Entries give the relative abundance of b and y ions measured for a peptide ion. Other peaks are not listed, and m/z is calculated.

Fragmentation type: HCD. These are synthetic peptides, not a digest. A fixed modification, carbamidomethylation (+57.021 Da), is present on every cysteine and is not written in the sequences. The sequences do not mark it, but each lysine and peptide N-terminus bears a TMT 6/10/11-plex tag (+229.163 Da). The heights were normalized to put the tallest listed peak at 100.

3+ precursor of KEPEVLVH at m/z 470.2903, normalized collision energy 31
577.8629	100 <b6++>
521.3209	88 <b5++>
156.0768	61 <y1>
471.7867	56 <b4++>
627.3971	25 <b7++>
358.7390	8 <b2++>
255.1452	7 <y2>
1041.6345	4 <b5>
1154.7185	3 <b6>
716.4707	2 <b2>
942.5660	2 <b4>
294.2177	1 <b1++>
407.2654	1 <b3++>

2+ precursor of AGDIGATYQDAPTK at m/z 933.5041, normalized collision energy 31
645.4133	100 <y4>
473.2557	67 <b3>
574.3762	51 <y3>
1221.5948	46 <b10>
586.3398	19 <b4>
376.2757	15 <y1>
714.3984	13 <b6>
1292.6320	13 <b11>
760.4402	12 <y5>
301.2073	11 <b1>
815.4460	11 <b7>
643.3613	10 <b5>
1280.6685	10 <y10>
1393.7524	10 <y11>
1051.5621	9 <y7>
888.4988	7 <y6>
978.5094	6 <b8>
1152.6099	6 <y8>
1106.5680	5 <b9>
358.2288	4 <b2>
1223.6470	3 <y9>
477.3234	2 <y2>
1565.8009	2 <y13>
1490.7324	1 <b13>

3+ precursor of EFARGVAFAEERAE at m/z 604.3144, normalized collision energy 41
733.4194	100 <b4>
359.2128	73 <b1>
506.2812	66 <b2>
375.1987	59 <y3>
577.3184	56 <b3>
726.8651	33 <y13++>
504.2412	27 <y4>
653.3309	17 <y12++>
1078.5164	16 <y10>
704.3210	15 <y6>
617.8124	14 <y11++>
922.4265	13 <y8>
539.7618	10 <y10++>
718.8722	10 <b11++>
851.3893	9 <y7>
445.2583	6 <b6++>
367.2133	5 <b4++>
426.1983	3 <y7++>
1234.6174	3 <y11>
1305.6545	3 <y12>
1021.4949	2 <y9>

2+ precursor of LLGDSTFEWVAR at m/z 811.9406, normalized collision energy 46
175.1190	100 <y1>
343.2543	84 <b1>
628.3867	56 <b4>
531.3038	40 <y4>
816.4664	30 <b6>
456.3383	29 <b2>
715.4188	24 <b5>
995.4945	22 <y8>
246.1561	20 <y2>
1092.5775	14 <b8>
345.2245	12 <y3>
513.3598	12 <b3>
963.5349	11 <b7>
660.3464	5 <y5>
807.4148	5 <y6>
1167.5430	4 <y10>
1280.6270	4 <y11>
908.4625	3 <y7>
498.2509	1 <y8++>
1110.5215	1 <y9>
1448.7623	1 <b11>